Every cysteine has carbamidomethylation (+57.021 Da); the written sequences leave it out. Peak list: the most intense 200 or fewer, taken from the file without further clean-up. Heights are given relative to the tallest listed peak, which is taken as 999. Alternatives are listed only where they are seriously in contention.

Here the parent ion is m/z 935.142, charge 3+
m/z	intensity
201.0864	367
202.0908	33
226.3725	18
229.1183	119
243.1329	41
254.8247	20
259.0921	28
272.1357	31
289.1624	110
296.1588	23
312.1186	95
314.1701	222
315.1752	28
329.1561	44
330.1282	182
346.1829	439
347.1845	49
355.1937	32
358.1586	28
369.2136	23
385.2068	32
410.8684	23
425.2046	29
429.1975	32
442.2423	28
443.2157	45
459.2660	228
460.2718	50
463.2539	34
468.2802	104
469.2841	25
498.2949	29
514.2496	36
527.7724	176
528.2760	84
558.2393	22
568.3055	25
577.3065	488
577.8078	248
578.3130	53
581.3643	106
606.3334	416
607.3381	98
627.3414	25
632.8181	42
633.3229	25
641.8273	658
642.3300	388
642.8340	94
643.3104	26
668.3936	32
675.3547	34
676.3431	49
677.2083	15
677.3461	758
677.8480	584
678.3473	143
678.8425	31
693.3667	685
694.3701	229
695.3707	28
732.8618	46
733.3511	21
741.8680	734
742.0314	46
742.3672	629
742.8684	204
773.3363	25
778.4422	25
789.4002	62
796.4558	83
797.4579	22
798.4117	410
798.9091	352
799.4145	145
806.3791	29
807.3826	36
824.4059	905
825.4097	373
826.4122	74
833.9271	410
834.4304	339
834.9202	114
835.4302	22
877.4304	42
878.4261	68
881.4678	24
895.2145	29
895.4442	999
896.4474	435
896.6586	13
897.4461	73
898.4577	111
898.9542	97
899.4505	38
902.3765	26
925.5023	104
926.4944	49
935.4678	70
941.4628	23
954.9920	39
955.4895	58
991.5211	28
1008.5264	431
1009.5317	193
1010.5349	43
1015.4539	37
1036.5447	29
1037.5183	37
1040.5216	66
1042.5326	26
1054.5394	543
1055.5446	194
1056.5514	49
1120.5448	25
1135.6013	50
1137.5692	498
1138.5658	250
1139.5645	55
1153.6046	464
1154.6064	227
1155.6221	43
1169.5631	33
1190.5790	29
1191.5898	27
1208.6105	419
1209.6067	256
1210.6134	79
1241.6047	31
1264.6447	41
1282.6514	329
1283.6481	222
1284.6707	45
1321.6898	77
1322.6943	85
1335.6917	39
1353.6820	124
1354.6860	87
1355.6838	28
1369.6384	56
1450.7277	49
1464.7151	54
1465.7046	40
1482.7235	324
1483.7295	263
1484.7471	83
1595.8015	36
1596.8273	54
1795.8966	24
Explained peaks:
289.1624 y2
346.1829 y3
459.2660 y4
606.3334 y5
693.3667 y6
824.4059 y7
895.4442 y8
1008.5264 y9
1137.5692 y10
1208.6105 y11
1321.6898 y12
1450.7277 y13
897.4461 y25³⁺
369.2136 b4
468.2802 b5
581.3643 b6
668.3936 b7
796.4558 b8
925.5023 b9
1054.5394 b10
1153.6046 b11
1282.6514 b12
1353.6820 b13
1482.7235 b14
1595.8015 b15
1795.8966 b17
272.1357 y2-NH3
329.1561 y3-NH3
442.2423 y4-NH3
675.3547 y6-H2O
676.3431 y6-NH3
807.3826 y7-NH3
877.4304 y8-H2O
878.4261 y8-NH3
1120.5448 y10-NH3
778.4422 b8-H2O
1037.5183 b10-NH3
1135.6013 b11-H2O
1264.6447 b12-H2O
1464.7151 b14-H2O
201.0864 internal EA
229.1183 internal EV
243.1329 internal EL
259.0921 internal EE
296.1588 internal AEL-H2O
312.1186 internal EAE-H2O
314.1701 internal AEL
330.1282 internal EAE
355.1937 internal PGTV
358.1586 internal EEV
385.2068 internal AELA
429.1975 internal EVEA
443.2157 internal EAEL
202.0908 internal EA isotope
315.1752 internal AEL isotope
347.1845 y3 isotope
460.2718 y4 isotope
469.2841 b5 isotope
607.3381 y5 isotope
694.3701 y6 isotope
695.3707 y6 2nd isotope
797.4579 b8 isotope
825.4097 y7 isotope
826.4122 y7 2nd isotope
896.4474 y8 isotope
1009.5317 y9 isotope
1010.5349 y9 2nd isotope
1055.5446 b10 isotope
1056.5514 b10 2nd isotope
1138.5658 y10 isotope
1139.5645 y10 2nd isotope
1154.6064 b11 isotope
1209.6067 y11 isotope
1210.6134 y11 2nd isotope
1283.6481 b12 isotope
1322.6943 y12 isotope
1354.6860 b13 isotope
1355.6838 b13 2nd isotope
1483.7295 b14 isotope
Match: IPGTVLSQEEVEAELAELAMSFLGNR [low, 55%] / PIGTVLSQEEVEAELAELAMSFLGNR [low, 40%]
Observed mass: 2802.404 Da

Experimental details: The specimen is from Cricetulus griseus. Sample conditions: strain: CHO-K1 (monoclonal antibody producing); material: cells; medium: SFM-II; treatment: 37 °C (no shift). The enzyme used for digestion was trypsin. Fragment spectra were generated by HCD and measured on Orbitrap Eclipse.